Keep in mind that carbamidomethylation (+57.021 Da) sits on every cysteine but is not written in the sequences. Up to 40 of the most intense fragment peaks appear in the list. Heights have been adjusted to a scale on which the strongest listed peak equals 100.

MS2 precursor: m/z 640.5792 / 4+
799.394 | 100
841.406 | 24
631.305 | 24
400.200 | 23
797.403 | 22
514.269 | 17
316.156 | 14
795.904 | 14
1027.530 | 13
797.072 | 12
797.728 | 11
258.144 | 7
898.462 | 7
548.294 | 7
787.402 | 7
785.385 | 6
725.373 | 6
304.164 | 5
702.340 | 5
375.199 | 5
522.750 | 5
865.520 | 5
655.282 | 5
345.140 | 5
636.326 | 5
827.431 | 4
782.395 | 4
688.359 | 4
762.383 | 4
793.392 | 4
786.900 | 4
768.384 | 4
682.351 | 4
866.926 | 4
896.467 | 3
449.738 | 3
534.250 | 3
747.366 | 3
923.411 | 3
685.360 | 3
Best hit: GLSQEAYLKAEIDDKVPAPTEER, very high, 99%
Molecular formula: C111H179N29O40
Error: +0.5 ppm
Matched intensity: 62%
Bonds covered: 12 of 22
From protein: Lipoprotein (MXAN_4966, Q1D2K1)
Precursor neutral mass: 2558.288 Da
Stretches of unproven order: G1-L2, A6-K9, A10-E11, I12-K15, T20-E21, E22-R23
Assigned peaks: 304.164 = y2; 534.250 = y4; 631.305 = y5; 316.156 = y5 2+; 702.340 = y6; 799.394 = y7; 400.200 = y7 2+; 898.462 = y8; 449.738 = y8 2+; 685.360 = y12 2+; 785.385 = y14 2+; 682.351 = y18 3+; 725.373 = y19 3+; 797.072 = y21 3+; 258.144 = b3; 636.326 = parent-NH3 4+; 345.140 = internal SQE; 797.403 = y21 3+ M+1

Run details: The sample originates from Myxococcus xanthus DK 1622. Sample conditions: strain: DK1622 background; material: cells. The protease here was trypsin. Note that the data were acquired on Orbitrap Exploris 480 with HCD fragmentation.